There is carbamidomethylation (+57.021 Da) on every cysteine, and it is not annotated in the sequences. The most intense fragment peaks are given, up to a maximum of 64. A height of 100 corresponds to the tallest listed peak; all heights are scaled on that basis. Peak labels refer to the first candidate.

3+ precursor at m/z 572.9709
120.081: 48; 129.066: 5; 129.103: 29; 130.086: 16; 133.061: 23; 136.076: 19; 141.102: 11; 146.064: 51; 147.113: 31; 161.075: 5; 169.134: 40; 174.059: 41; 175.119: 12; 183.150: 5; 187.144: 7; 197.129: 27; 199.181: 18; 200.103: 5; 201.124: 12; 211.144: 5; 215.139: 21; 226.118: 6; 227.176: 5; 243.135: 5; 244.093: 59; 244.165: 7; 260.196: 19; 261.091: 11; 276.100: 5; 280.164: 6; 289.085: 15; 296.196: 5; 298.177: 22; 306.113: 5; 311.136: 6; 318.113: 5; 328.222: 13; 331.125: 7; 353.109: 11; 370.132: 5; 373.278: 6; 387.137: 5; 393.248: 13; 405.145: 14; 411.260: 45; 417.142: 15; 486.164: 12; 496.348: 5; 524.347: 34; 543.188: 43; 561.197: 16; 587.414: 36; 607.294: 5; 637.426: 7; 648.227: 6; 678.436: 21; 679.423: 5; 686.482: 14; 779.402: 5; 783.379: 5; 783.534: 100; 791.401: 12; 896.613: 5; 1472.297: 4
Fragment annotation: 129.103 -> y1-H2O, 130.086 -> y1-NH3, 146.064 -> a1, 147.113 -> y1, 169.134 -> internal-PV-CO, 174.059 -> b1, 183.150 -> internal-IP-CO, 187.144 -> y3^2, 197.129 -> internal-PV, 199.181 -> internal-LI-CO, 201.124 -> internal-VT, 211.144 -> internal-IP, 215.139 -> internal-TL, 227.176 -> internal-LI, 243.135 -> internal-EI, 244.093 -> internal-DQ, 260.196 -> y2, 261.091 -> a2, 276.100 -> internal-SGM, 280.164 -> internal-PVT-H2O, 289.085 -> b2, 298.177 -> internal-PVT, 318.113 -> internal-GME, 328.222 -> internal-TLI, 331.125 -> internal-DQS, 373.278 -> y3, 405.145 -> internal-SGME, 411.260 -> internal-IPVT, 417.142 -> b3, 486.164 -> b4-H2O, 524.347 -> internal-PVTLI, 543.188 -> b5-H2O, 561.197 -> b5, 587.414 -> y5, 637.426 -> internal-PVTLII, 686.482 -> y6, 783.534 -> y7, 896.613 -> y8
Leading candidate: (+42.01)-MDQSGMEIPVTLIIK
How sure: 99%
Other possibilities: -
Elemental formula: C75H129N17O24S2 | Monoisotopic mass: 1715.8838 Da | Matched intensity: 76% | Backbone bonds with an ion: 11 of 14 | Protein: Homocysteine-responsive endoplasmic reticulum-resident ubiquitin-like domain member 2 protein (HERPUD2, Q9BSE4) | Precursor neutral mass: 1715.891 Da | Residues the ladder does not order: S4-G5, M6-E7, T11-L12

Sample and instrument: The biological material was derived from Homo sapiens. Sample conditions: material: cell line; strain: CAOV3. Digestion was done with trypsin. Peptide fragmentation: HCD.